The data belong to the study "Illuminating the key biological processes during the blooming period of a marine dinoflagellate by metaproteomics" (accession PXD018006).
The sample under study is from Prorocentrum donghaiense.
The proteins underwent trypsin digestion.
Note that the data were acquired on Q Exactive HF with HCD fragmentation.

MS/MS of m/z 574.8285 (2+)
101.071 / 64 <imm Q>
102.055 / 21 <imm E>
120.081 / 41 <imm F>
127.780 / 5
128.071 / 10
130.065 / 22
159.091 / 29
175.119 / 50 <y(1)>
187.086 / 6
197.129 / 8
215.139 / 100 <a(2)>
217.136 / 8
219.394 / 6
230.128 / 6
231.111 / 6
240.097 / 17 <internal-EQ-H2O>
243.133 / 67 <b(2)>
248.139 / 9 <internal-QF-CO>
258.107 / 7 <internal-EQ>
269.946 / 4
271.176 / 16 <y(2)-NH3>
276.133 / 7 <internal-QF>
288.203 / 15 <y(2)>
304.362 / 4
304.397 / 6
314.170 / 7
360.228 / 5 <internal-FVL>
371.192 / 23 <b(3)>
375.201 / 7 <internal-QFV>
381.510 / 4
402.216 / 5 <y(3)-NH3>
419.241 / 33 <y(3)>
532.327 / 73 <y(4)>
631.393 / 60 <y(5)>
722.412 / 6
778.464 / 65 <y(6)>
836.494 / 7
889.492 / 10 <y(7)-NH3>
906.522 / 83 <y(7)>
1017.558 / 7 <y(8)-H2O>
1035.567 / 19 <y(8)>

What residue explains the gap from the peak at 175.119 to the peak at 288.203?
The observed gap, 113.084, agrees with the residue mass of leucine or isoleucine (L/I), 113.084.

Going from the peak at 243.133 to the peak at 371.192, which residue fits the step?
The observed gap, 128.059, agrees with the residue mass of glutamine (Q), 128.059.

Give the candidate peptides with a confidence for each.
LEQFVLMLR, probability 99%

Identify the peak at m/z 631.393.
Identity of m/z 631.393: y(5) - the last 5 residues (VLMLR), charge 1+.

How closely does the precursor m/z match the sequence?
+0.1 ppm, based on a calculated m/z of 574.8285.